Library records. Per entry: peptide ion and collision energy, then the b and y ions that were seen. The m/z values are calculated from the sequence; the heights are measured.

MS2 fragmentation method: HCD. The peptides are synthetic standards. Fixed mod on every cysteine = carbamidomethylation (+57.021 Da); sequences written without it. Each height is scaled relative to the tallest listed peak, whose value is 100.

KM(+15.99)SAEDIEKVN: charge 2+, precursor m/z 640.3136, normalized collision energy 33
133.061 59 y1
232.129 59 y2
276.138 30 b2
360.224 48 y3
363.170 4 b3
434.207 7 b4
460.705 4 b8²⁺
489.267 22 y4
524.753 15 b9²⁺
563.249 15 b5
574.287 100 b10²⁺
602.351 15 y5
678.276 41 b6
717.378 11 y6
791.360 44 b7
846.420 7 y7
917.457 4 y8
920.403 96 b8
1004.490 26 y9
1048.498 22 b9
1151.525 11 y10

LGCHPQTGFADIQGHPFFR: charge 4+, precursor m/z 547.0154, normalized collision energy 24
171.113 8 b2
175.119 11 y1
283.658 2 y4²⁺
331.143 2 b3
334.515 1 y8³⁺
347.160 5 b6²⁺
380.698 2 y6²⁺
396.537 2 y10³⁺
397.684 5 b7²⁺
426.195 5 b8²⁺
444.727 4 y7²⁺
445.560 5 y11³⁺
468.202 10 b4
499.729 6 b9²⁺
501.269 11 y8²⁺
535.248 3 b10²⁺
540.584 3 b15³⁺
558.783 16 y9²⁺
566.309 15 y4
573.286 26 y15³⁺
592.761 11 b11²⁺
594.301 27 y10²⁺
618.973 5 y16³⁺
667.836 13 y11²⁺
672.316 39 y17³⁺
691.323 100 y18³⁺
693.314 3 b6
696.346 17 y12²⁺
703.367 2 y5
746.870 12 y13²⁺
760.389 5 y6
794.361 2 b7
810.900 1 y14²⁺
851.383 4 b8
859.426 8 y15²⁺
888.448 4 y7
998.451 2 b9

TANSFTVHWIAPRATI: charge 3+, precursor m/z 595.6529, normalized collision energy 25
132.102 5 y1
173.092 37 b2
287.135 4 b3
374.167 3 b4
532.804 8 y9²⁺
557.341 12 y5
582.338 3 y10²⁺
628.378 16 y6
632.862 13 y11²⁺
706.396 18 y12²⁺
741.462 9 y7
749.912 26 y13²⁺
806.933 100 y14²⁺
842.452 12 y15²⁺
927.541 8 y8
1064.600 4 y9

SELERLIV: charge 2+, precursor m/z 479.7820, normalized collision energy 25
118.086 16 y1
217.082 59 b2
231.170 9 y2
330.166 8 b3
364.701 22 b6²⁺
371.745 9 y6²⁺
421.243 10 b7²⁺
500.355 11 y4
615.310 8 b5
629.398 33 y5
728.394 66 b6
742.482 100 y6
841.478 37 b7

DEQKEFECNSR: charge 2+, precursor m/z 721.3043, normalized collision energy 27
175.119 4 y1
245.077 23 b2
262.151 4 y2
373.135 25 b3
376.194 7 y3
501.230 8 b4
535.240 33 y8²⁺
536.225 29 y4
599.269 54 y9²⁺
630.273 29 b5
663.791 35 y10²⁺
665.267 33 y5
777.341 11 b6
812.336 79 y6
906.384 9 b7
941.378 100 y7
1069.473 38 y8
1197.532 5 y9

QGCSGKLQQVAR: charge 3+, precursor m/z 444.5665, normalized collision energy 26
175.119 8 y1
186.087 10 b2
246.156 14 y2
345.224 21 y3
421.764 11 y7²⁺
450.275 56 y8²⁺
473.283 46 y4
493.791 100 y9²⁺
573.806 30 y10²⁺
601.342 22 y5
602.317 33 y11²⁺

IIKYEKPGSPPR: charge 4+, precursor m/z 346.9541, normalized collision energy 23
175.119 4 y1
185.116 7 y3²⁺
227.175 3 b2
272.172 25 y2
305.669 6 y6²⁺
324.192 1 b5²⁺
339.531 2 b9³⁺
369.224 14 y3
369.716 7 y7²⁺
386.880 35 y10³⁺
424.575 100 y11³⁺
434.238 4 y8²⁺
456.257 2 y4
508.792 2 b9²⁺
513.278 2 y5
515.769 57 y9²⁺
579.817 17 y10²⁺
610.331 13 y6

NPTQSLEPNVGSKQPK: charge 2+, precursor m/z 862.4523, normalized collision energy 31
147.113 2 y1
212.103 27 b2
244.166 26 y2
313.151 10 b3
372.224 6 y3
441.209 14 b4
477.772 3 y9²⁺
500.319 3 y4
528.241 11 b5
587.351 3 y5
641.325 7 b6
642.351 4 y12²⁺
644.373 15 y6
706.381 8 y13²⁺
740.873 4 b14²⁺
743.441 4 y7
756.904 20 y14²⁺
770.368 26 b7
805.431 40 y15²⁺
857.484 3 y8
954.537 100 y9
1080.532 4 b10
1083.579 33 y10
1196.663 19 y11
1283.695 41 y12
1352.680 1 b13
1411.754 13 y13
1480.739 7 b14
1512.802 6 y14

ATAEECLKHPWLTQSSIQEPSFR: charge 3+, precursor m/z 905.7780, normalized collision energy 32
173.092 36 b2
175.119 18 y1
244.129 7 b3
253.640 3 y4²⁺
322.187 3 y2
373.172 14 b4
482.248 3 y8²⁺
502.214 8 b5
506.272 100 y4
520.745 8 b9²⁺
569.271 3 b10²⁺
635.315 31 y5
640.318 7 y11²⁺
662.311 11 b11²⁺
718.853 15 b12²⁺
763.373 70 y6
769.377 8 b13²⁺
775.329 7 b7
833.406 11 b14²⁺
838.426 21 y14²⁺
876.457 35 y7
876.922 4 b15²⁺
903.424 6 b8
920.438 6 b16²⁺
963.489 62 y8
971.003 9 y16²⁺
1027.545 8 y17²⁺
1040.483 10 b9
1050.521 95 y9
1105.531 6 b19²⁺
1107.560 16 y18²⁺
1172.081 17 y19²⁺
1178.580 44 y10
1236.602 10 y20²⁺
1272.121 21 y21²⁺
1279.628 81 y11
1323.615 5 b11
1392.712 34 y12
1436.699 10 b12
1578.791 12 y13
1675.844 41 y14
1812.903 4 y15